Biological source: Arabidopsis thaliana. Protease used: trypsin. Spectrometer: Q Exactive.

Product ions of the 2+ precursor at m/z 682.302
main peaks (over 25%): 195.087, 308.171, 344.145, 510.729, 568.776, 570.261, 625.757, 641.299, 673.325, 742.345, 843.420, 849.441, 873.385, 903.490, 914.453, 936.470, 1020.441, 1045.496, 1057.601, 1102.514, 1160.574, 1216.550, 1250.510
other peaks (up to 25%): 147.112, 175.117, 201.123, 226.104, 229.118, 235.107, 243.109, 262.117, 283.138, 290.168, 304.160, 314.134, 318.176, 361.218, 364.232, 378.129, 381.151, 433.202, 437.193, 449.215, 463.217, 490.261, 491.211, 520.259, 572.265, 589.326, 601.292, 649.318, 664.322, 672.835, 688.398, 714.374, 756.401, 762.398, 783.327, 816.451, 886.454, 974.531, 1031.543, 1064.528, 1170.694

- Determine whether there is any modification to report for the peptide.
  No, none.

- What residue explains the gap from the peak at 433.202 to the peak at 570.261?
  The gap equals 137.059 and corresponds to histidine (H), which has a residue mass of 137.059.

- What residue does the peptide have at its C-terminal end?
  R (arginine).

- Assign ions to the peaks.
  175.12 y1 +R, 304.16 y2 +E, 433.20 y3 +E, 570.26 y4 +H, 641.30 y5 +A, 742.35 y6 +T, 873.39 y7 +M, 437.19 y7^2, 1020.44 y8 +F, 510.73 y8^2, 1250.51 y10 +DD, 625.76 y10^2, 229.12 b2 +ID, 344.15 b3 +D, 491.21 b4 +F, 201.12 a2, 463.22 a4, 378.13 internal DDF

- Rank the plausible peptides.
  - IDDFMTAHEER, confident
Likely co-fragmented peptide: RLESDLEAMGNK, 2+, precursor 681.84. Ions: 147.11 y1, 318.18 y3, 449.22 y4, 601.29 b5, 714.37 b6, 843.42 b7, 914.45 b8, 1045.50 b9, 1102.51 b10, 1216.55 b11